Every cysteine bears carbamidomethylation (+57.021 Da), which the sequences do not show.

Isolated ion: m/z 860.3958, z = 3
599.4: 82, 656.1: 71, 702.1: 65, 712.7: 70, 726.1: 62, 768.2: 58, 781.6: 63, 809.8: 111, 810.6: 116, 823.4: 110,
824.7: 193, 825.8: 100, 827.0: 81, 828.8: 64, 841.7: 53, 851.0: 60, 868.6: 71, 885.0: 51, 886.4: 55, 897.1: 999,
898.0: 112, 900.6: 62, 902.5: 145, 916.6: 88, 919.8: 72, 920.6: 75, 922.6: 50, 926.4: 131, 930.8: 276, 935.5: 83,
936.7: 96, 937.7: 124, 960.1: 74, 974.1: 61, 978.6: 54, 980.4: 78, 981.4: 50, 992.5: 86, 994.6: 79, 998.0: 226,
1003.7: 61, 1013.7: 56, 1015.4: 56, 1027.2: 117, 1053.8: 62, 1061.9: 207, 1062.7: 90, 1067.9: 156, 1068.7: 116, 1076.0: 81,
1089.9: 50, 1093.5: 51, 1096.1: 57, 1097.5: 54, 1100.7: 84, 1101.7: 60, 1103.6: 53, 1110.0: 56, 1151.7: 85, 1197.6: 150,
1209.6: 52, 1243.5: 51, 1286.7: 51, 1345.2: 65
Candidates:
1. HEDGSLSPTGSEAGGGGEGEPPRDKR (0.90)
Mods: none
Formula: C103H163N35O43
Monoisotopic mass: 2578.1644 Da
Explained intensity: 22%
Cleavages seen: 2 of 25
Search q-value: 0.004
Protein: Zinc finger homeobox protein 2 (ZFHX2, Q9C0A1)
Location: 1834-1859
Protein's organism: Homo sapiens
Precursor neutral mass: 2578.166 Da
Order not shown by the fragments: H1-P8, T9-P22, R23-R26
Peak assignments: b12²⁺ or y11²⁺ at 599.4 | b8 at 823.4 | b20-H2O²⁺ or y7 at 897.1 | b22²⁺ at 1003.7 | y11 or b12 at 1197.6

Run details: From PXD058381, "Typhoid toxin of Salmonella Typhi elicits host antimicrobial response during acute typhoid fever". Organism: Homo sapiens. Experimental condition: material: blood plasma, immunodepleted of 14 abundant proteins. Digestion of the proteins employed trypsin. Recorded with CID fragmentation (instrument: LTQ Orbitrap Elite). Fragment masses are of low resolution, good to about 0.5 m/z.